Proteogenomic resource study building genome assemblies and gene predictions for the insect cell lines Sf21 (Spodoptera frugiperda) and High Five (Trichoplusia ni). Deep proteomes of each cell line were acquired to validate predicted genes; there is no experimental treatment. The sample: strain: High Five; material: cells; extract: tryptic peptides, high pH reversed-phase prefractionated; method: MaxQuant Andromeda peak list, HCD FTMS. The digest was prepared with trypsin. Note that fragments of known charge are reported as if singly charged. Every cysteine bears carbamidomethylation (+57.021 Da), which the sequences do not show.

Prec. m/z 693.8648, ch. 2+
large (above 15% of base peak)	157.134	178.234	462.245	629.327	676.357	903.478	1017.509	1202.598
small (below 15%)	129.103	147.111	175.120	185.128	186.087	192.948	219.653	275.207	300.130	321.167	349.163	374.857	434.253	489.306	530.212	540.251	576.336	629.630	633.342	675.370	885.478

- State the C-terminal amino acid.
  Lysine (K).

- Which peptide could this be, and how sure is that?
  ALGQNPTESDVKK
Conf.: confident

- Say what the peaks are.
  129.103 [y1-H2O], 147.111 [y1], 157.134 [a2], 185.128 [b2], 186.087 [internal GQ], 275.207 [y2], 300.130 [internal GQN], 489.306 [y4], 530.212 [internal PTESD], 576.336 [y5], 885.478 [y8-H2O], 903.478 [y8], 1017.509 [y9], 1202.598 [y11]

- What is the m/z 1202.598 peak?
  The m/z 1202.598 peak is y11, meaning the last 11 residues (GQNPTESDVKK), charge 1+.

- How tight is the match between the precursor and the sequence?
  Theoretical m/z = 693.8648, thus error = 0.0 ppm.

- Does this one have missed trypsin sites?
  The sequence shows 1: after K12.